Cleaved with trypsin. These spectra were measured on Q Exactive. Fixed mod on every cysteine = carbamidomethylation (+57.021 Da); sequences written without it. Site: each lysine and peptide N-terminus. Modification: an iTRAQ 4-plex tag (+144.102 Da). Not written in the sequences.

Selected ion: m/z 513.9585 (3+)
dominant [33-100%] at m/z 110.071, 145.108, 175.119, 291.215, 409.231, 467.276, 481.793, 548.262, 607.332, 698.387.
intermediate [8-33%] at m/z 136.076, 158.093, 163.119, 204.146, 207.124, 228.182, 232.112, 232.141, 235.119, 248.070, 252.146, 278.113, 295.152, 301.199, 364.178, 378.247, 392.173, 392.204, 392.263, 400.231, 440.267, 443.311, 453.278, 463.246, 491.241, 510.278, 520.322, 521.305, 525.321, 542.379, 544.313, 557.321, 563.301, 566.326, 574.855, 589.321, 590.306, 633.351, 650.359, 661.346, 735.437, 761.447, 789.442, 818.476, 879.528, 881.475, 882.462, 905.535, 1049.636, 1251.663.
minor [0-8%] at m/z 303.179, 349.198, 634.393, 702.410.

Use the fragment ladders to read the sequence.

For precursor m/z 513.9585 and charge 3+: neutral mass 1538.854 Da.

y series, read from the C-terminus, starting from water plus a proton (19.018):
y1 175.119: +156.101 = R
y3 409.231: +234.112 = a gap that may be A + Y, or F + S, or H + P (this step gives no order)
y4 510.278: +101.047 = T
y5 607.332: +97.054 = P
y6 879.528: +272.196 = K(+144.10)
y8 1049.636: +170.108 = a gap that may be A + V, or G + L/I (this step gives no order)
The last y ion falls 490.22 short of MH+, which corresponds to a gap that may be C(+57.02) + W, after taking off the terminal +144.10 (this step gives no order)

Start at 1.007 (a proton) and follow the b series from the N-terminus:
b1 232.141: +231.134 = S with the terminal +144.10
b2 392.173: +160.032 = C(+57.02)
b3 491.241: +99.068 = V
b4 548.262: +57.021 = G
b5 661.346: +113.084 = L/I

So far the sequence reads SCVGLKPT[234.112]R, with masses in place of the unread parts. I and L are not distinguished.

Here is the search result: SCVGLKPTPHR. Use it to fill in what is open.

- PH: calculated 234.112, observed 234.112
Total: 1538.860 Da calculated, 1538.854 Da from the precursor.

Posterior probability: 0.99
Assigned peaks: {"y1": 175.119, "y5": 607.332, "b6^2+": 467.276, "whole tag": 145.108, "Imm-H": 110.071, "y3": 409.231, "b4": 548.262, "b2": 392.173, "y3-NH3": 392.204, "b1": 232.141, "PH internal": 235.119, "b3": 491.241, "y5-H2O": 589.321, "y8": 1049.636, "y8^2+": 525.321, "b8-H2O^2+": 557.321, "GLK internal": 443.311, "a1": 204.146, "y1-NH3": 158.093, "b5": 661.346, "a3": 463.246, "PH-CO internal": 207.124, "y2-NH3": 295.152, "y6^2+": 440.267, "y6": 879.528, "a2": 364.178, "a5": 633.351, "y4": 510.278, "y9^2+": 574.855, "y5-NH3": 590.306, "VGLK internal": 542.379, "b8^2+": 566.326}